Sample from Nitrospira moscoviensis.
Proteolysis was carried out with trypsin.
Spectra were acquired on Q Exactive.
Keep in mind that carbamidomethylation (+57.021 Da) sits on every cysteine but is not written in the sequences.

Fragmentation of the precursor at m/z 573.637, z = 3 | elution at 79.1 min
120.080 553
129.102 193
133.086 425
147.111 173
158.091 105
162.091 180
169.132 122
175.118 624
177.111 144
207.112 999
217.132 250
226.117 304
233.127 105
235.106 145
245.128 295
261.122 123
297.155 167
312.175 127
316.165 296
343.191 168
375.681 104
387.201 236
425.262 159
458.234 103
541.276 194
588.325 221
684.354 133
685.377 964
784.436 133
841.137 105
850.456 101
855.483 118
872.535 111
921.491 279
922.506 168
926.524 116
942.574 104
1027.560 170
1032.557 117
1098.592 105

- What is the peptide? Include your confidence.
  SFPFAAATAAVPYLHR 99%

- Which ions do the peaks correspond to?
  207.11 [a2]; 685.38 [y5]; 175.12 [y1]; 120.08 [immonium F]; 316.17 [internal PFA]; 245.13 [internal FP]; 217.13 [internal FP-CO]; 387.20 [internal PFAA]; 588.33 [y4]; 1027.56 [y9]; 343.19 [y5++]; 425.26 [y3]; 235.11 [b2]; 784.44 [y6]; 312.18 [y2]; 261.12 [internal PY]; 855.48 [y7]; 926.52 [y8]; 1098.59 [y10]; 233.13 [internal PY-CO]; 158.09 [y1-NH3]